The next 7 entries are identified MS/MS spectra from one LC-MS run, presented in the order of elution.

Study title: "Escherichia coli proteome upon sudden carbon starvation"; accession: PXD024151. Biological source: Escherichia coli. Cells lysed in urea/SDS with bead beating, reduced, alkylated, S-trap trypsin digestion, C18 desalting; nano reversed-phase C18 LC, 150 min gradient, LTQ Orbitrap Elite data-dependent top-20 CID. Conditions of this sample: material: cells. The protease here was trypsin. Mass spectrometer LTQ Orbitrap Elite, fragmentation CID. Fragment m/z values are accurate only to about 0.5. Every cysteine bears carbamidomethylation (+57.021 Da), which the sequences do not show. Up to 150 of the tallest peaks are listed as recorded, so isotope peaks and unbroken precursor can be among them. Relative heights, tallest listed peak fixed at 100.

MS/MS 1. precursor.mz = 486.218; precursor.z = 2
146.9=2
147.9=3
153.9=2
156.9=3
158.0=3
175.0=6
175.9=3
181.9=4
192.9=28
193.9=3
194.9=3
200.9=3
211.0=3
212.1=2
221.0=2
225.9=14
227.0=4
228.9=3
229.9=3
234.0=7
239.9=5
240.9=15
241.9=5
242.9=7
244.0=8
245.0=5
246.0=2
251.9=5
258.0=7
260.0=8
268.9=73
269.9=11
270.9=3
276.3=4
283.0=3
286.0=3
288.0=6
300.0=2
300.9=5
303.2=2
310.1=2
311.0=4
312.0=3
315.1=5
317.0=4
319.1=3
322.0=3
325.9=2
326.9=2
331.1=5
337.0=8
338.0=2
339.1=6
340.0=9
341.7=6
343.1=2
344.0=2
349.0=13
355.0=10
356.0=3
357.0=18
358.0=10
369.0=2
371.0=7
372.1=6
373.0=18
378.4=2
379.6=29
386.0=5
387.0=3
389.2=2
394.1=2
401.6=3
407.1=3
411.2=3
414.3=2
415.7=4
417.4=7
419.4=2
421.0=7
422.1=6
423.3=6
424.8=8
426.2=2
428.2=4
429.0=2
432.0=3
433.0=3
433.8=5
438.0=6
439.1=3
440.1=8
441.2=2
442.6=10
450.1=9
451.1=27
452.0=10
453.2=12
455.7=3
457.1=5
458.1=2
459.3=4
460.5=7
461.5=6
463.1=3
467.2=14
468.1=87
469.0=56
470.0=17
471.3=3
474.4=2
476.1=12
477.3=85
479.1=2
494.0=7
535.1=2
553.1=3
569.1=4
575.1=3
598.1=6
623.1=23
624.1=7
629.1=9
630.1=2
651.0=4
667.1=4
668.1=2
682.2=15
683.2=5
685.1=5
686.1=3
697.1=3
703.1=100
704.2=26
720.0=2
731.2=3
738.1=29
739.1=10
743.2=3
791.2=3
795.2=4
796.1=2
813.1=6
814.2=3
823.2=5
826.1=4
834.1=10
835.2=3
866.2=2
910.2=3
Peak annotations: y2 234.0, y3 349.0, y6 703.1, y7 834.1, b2 268.9, b4 494.0, b5 623.1, b6 738.1, b7 866.2, b4-H2O 476.1, a2 240.9, precursor-H2O++ 477.3, b5 isotope 624.1, y6 isotope 704.2, b6 isotope 739.1, y7 isotope 835.2
Top hit: HMPQEDKS, probability 95%
Molecular formula: C39H62N12O15S
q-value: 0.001

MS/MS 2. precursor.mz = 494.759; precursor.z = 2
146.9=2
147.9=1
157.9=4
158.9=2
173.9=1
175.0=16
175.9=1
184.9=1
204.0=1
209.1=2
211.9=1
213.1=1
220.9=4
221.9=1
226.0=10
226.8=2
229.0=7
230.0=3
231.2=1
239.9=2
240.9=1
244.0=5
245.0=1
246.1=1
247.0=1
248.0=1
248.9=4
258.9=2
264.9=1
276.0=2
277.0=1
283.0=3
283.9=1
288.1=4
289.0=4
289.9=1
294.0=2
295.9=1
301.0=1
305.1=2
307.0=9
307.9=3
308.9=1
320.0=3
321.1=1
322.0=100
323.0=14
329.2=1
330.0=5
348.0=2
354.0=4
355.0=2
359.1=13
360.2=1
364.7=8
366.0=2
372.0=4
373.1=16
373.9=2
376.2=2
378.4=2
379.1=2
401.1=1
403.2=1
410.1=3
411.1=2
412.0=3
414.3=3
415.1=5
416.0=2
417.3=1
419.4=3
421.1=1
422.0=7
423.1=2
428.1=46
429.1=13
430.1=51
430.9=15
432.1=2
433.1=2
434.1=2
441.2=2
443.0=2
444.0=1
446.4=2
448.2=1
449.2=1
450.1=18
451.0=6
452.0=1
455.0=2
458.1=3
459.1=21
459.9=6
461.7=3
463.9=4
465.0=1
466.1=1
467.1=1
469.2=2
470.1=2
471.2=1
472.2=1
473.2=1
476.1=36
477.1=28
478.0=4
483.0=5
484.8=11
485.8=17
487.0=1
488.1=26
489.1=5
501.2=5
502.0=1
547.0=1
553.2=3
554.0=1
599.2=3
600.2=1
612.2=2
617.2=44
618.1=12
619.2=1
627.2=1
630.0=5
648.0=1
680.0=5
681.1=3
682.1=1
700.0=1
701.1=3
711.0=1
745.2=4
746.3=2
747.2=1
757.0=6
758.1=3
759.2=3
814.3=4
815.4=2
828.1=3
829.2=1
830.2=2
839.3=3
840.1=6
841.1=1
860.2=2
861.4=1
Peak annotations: y1 175.0, y2 288.1, y3 359.1, y4 488.1, y5 617.2, y6 745.2, y6++ 373.1, y8++ 459.1, b3 244.0, b4 372.0, b5 501.2, b6 630.0, b7 701.1, b8 814.3, y5-H2O 599.2, y8-H2O++ 450.1, b3-H2O 226.0, b4-H2O 354.0, b5-H2O 483.0, precursor-H2O++ 485.8, y3 isotope 360.2, y4 isotope 489.1, b5 isotope 502.0, y5-H2O isotope 600.2, y5 isotope 618.1, y6 isotope 746.3, b8 isotope 815.4
Top hit: AGDKEEAIR, probability 99%
Molecular formula: C40H69N13O16
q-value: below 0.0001

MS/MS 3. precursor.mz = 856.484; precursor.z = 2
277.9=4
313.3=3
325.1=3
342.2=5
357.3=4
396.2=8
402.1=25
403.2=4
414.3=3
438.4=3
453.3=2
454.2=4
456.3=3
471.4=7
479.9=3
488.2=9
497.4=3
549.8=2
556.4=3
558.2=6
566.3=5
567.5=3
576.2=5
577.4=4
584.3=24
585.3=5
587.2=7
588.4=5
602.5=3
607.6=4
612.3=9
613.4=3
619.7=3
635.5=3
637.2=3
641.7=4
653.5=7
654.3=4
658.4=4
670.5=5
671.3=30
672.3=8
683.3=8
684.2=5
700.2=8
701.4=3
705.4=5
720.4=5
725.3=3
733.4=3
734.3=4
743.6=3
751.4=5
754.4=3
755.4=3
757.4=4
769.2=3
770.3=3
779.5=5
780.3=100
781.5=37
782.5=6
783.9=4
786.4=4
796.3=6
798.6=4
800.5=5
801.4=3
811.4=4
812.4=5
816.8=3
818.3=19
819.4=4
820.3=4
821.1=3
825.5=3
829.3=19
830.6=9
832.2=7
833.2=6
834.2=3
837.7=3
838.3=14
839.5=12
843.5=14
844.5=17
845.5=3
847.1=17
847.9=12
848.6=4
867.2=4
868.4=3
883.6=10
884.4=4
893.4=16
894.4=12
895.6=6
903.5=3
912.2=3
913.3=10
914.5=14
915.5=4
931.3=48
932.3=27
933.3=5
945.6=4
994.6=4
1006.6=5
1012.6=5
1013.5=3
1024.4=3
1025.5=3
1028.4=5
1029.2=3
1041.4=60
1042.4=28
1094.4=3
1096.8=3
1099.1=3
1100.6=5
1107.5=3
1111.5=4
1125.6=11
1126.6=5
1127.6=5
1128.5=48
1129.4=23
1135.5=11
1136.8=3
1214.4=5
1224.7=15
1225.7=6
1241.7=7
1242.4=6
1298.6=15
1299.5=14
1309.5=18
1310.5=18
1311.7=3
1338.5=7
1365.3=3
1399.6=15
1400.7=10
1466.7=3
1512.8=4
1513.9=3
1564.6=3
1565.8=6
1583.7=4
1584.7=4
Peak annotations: y4 488.2, y5 587.2, y7 829.3, y9 1041.4, y10 1128.5, y11 1241.7, y12 1298.6, y13 1399.6, y14 1512.8, y15 1583.7, b6 584.3, b7 671.3, b11 1125.6, b12 1224.7, b14 1466.7, y6-NH3 683.3, y7-H2O 811.4, y10-NH3 1111.5, y11-H2O++ 612.3, b4-H2O 396.2, b5-NH3 454.2, b6-H2O 566.3, b8-NH3 751.4, b11-H2O 1107.5, precursor-H2O++ 847.1, b6 isotope 585.3, b7 isotope 672.3, y9 isotope 1042.4, b11 isotope 1126.6, y10 isotope 1129.4, b12 isotope 1225.7, y12 isotope 1299.5, y13 isotope 1400.7, y14 isotope 1513.9, y15 isotope 1584.7
Top hit: KALTGLSPDEIVNQVK, probability 99%
Molecular formula: C75H130N20O25
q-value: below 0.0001

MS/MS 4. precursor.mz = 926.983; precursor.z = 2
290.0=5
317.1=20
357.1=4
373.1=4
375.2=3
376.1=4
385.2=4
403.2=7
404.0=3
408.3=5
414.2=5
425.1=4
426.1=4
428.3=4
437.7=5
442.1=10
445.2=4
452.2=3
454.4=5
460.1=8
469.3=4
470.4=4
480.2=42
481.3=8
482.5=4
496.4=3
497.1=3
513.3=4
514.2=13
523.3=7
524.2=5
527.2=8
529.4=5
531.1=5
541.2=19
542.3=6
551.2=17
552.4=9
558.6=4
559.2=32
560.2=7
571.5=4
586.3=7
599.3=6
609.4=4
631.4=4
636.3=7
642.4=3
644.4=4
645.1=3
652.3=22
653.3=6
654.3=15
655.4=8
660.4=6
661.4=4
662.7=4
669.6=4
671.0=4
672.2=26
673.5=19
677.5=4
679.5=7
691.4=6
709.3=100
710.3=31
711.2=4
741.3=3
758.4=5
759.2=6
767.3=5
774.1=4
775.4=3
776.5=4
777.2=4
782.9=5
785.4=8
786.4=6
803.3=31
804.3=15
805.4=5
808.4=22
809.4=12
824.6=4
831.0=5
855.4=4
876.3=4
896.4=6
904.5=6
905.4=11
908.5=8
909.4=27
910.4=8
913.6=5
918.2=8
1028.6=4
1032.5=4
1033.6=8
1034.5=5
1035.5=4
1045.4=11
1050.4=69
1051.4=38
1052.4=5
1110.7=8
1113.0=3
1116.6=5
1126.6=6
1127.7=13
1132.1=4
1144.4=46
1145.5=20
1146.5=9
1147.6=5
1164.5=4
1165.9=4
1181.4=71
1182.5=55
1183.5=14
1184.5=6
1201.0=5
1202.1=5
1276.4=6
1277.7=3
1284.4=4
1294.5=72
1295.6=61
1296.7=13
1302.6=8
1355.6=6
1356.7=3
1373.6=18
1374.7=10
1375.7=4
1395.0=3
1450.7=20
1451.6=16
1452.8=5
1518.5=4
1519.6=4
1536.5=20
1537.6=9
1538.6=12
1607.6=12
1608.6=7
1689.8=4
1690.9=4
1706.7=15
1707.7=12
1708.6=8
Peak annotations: y3 317.1, y4 480.2, y5 551.2, y6 652.3, y7 709.3, y8 808.4, y10 1050.4, y11 1181.4, y12 1294.5, y14 1450.7, b3 290.0, b4 403.2, b5 460.1, b6 559.2, b7 672.2, b8 803.3, b10 1045.4, b11 1144.4, b13 1302.6, b14 1373.6, b15 1536.5, b16 1607.6, b17 1706.7, y9-NH3 905.4, y10-H2O 1032.5, y11-NH3 1164.5, b5-H2O 442.1, b6-H2O 541.2, b7-H2O 654.3, b8-H2O 785.4, b14-H2O 1355.6, a6 531.1, y4 isotope 481.3, b6-H2O isotope 542.3, b6 isotope 560.2, y6 isotope 653.3, b7-H2O isotope 655.4, y7 isotope 710.3, b8 isotope 804.3, y8 isotope 809.4, y10 isotope 1051.4, b11 isotope 1145.5, y11 isotope 1182.5, y12 isotope 1295.6, b14-H2O isotope 1356.7, b14 isotope 1374.7, y14 isotope 1451.6, b15 isotope 1537.6, b16 isotope 1608.6, b17 isotope 1707.7
Top hit: SSDIGVLMQNVGTAYAVK, probability 99%
Molecular formula: C80H133N21O27S
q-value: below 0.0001

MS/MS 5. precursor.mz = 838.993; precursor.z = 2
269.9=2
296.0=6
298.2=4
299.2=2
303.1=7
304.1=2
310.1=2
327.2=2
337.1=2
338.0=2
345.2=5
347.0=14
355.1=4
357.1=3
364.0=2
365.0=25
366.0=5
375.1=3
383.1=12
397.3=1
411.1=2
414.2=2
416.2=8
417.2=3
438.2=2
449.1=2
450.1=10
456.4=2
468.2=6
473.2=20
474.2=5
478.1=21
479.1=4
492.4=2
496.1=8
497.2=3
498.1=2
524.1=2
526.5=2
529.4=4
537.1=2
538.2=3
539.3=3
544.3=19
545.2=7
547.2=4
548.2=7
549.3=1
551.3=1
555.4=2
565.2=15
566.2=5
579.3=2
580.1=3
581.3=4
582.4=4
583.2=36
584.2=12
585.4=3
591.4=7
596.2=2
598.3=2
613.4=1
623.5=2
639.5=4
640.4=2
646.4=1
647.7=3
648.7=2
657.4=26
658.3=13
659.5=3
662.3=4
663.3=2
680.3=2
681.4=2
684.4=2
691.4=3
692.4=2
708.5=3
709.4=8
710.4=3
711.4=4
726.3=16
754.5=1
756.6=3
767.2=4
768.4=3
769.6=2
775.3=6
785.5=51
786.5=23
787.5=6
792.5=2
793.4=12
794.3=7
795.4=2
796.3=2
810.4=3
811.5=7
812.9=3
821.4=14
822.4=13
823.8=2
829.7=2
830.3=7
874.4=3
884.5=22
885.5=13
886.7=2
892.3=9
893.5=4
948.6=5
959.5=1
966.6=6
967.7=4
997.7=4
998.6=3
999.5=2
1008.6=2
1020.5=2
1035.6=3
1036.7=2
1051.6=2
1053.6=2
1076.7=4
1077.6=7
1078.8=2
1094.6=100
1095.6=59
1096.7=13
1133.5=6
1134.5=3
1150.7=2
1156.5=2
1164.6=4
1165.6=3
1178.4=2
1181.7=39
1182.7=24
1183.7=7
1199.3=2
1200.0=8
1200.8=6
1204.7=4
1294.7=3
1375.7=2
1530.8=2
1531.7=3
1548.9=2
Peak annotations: y2 303.1, y3 416.2, y4 473.2, y5 544.3, y6 657.4, y7 785.5, y8 884.5, y10 1094.6, y11 1181.7, y12 1294.7, b3 296.0, b4 383.1, b5 496.1, b6 583.2, b8 793.4, b9 892.3, b10 1020.5, b11 1133.5, b12 1204.7, b15 1530.8, y10-NH3 1077.6, y11-NH3 1164.6, b4-H2O 365.0, b5-H2O 478.1, b6-H2O 565.2, b7-H2O 662.3, b8-H2O 775.3, b9-H2O 874.4, a4 355.1, a5 468.2, y3 isotope 417.2, y4 isotope 474.2, b5 isotope 497.2, y5 isotope 545.2, b6 isotope 584.2, y6 isotope 658.3, y7 isotope 786.5, b8 isotope 794.3, y8 isotope 885.5, b9 isotope 893.5, y10-NH3 isotope 1078.8, y10 isotope 1095.6, b11 isotope 1134.5, y11-NH3 isotope 1165.6, y11 isotope 1182.7
Top hit: [Gln->pyro-Glu]-QPSSLSPLVQLAGIRK, probability 99%
Molecular formula: C75H129N21O22
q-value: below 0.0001

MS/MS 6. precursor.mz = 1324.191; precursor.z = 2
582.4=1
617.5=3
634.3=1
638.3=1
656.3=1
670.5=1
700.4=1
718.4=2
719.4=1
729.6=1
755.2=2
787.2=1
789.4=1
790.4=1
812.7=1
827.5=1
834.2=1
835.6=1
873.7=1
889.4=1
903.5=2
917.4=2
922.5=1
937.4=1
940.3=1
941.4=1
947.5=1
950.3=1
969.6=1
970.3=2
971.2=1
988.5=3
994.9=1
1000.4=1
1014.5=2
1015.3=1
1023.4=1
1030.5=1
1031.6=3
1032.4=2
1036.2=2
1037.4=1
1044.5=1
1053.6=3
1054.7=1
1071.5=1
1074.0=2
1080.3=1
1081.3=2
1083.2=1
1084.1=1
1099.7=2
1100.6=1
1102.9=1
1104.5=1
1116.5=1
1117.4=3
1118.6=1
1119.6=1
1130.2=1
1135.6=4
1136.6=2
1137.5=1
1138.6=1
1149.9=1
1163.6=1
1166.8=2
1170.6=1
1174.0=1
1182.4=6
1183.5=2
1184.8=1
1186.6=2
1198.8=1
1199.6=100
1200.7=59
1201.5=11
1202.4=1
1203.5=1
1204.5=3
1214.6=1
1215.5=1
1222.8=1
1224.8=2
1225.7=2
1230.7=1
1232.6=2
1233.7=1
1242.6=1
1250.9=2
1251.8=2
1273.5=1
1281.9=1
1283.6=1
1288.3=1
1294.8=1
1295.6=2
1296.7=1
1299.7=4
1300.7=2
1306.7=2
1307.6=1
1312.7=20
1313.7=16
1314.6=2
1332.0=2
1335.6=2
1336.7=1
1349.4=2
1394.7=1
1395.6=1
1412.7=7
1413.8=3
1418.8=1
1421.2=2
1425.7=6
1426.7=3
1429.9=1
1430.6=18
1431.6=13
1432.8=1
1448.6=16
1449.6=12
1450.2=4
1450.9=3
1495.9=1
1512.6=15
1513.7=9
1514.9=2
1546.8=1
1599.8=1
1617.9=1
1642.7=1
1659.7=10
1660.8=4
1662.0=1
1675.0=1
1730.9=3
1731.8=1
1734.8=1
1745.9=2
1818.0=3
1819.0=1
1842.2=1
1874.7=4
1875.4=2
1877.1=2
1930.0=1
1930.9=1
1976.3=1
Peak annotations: y5 617.5, y6 718.4, y8 903.5, y9 1031.6, y11 1199.6, y12 1312.7, y13 1425.7, y14 1512.6, y15 1659.7, y16 1730.9, y17 1818.0, b12 1135.6, b14 1335.6, b15 1448.6, y11-NH3 1182.4, b8-H2O 755.2, b11-H2O 970.3, b12-H2O 1117.4, b13-H2O 1204.5, b15-H2O 1430.6, y6 isotope 719.4, b11-H2O isotope 971.2, b12-H2O isotope 1118.6, b12 isotope 1136.6, y11-NH3 isotope 1183.5, y11 isotope 1200.7, y12 isotope 1313.7, b14 isotope 1336.7, y13 isotope 1426.7, b15-H2O isotope 1431.6, b15 isotope 1449.6, y14 isotope 1513.7, y15 isotope 1660.8, y16 isotope 1731.8, y17 isotope 1819.0
Top hit: VVGLDMGTGSAFSLLPAQNATGNWIK, probability 99%
Molecular formula: C118H187N31O36S
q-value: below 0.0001

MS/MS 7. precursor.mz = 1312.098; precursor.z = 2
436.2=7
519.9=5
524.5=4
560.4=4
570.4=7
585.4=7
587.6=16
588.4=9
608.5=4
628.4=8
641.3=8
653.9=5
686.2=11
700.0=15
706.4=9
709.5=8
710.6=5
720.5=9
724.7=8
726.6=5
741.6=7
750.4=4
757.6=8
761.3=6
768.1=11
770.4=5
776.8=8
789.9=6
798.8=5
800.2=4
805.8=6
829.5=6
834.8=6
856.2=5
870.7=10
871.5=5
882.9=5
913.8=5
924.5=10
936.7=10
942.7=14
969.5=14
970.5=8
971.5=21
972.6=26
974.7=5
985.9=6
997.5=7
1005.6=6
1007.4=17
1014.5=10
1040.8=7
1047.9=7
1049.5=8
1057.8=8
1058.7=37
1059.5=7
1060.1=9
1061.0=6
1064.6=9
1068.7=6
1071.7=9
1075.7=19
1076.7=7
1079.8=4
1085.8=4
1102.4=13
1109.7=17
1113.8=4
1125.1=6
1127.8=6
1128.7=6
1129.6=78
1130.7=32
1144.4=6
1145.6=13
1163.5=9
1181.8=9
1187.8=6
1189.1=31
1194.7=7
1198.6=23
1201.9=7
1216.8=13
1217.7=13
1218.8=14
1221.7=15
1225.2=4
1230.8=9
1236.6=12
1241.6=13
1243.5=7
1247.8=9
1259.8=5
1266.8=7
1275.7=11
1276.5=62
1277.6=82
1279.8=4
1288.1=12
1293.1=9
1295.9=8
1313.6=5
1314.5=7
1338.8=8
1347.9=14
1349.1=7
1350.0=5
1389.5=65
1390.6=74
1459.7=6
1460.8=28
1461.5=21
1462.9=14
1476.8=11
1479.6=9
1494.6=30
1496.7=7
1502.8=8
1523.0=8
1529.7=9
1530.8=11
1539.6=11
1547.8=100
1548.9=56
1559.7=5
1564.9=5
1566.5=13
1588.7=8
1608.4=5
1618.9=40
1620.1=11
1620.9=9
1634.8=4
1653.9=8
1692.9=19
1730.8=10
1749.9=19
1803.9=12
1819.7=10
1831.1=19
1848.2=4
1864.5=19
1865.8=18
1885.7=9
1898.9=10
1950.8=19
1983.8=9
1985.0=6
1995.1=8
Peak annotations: y4 436.2, y7 709.5, y9 971.5, y10 1058.7, y11 1129.6, y12 1276.5, y13 1389.5, y14 1460.8, y15 1547.8, y16 1618.9, y17 1749.9, b9 1005.6, b11 1163.5, b14 1494.6, y15-H2O 1529.7, y15-NH3 1530.8, b10-NH3 1059.5, b11-H2O 1145.6, b14-H2O 1476.8, b16-H2O 1634.8, y11 isotope 1130.7, y15 isotope 1548.9, y16 isotope 1620.1
Top hit: ASTQELEDMASALFASDFSSVSSDK, probability 99%
Molecular formula: C110H171N27O45S
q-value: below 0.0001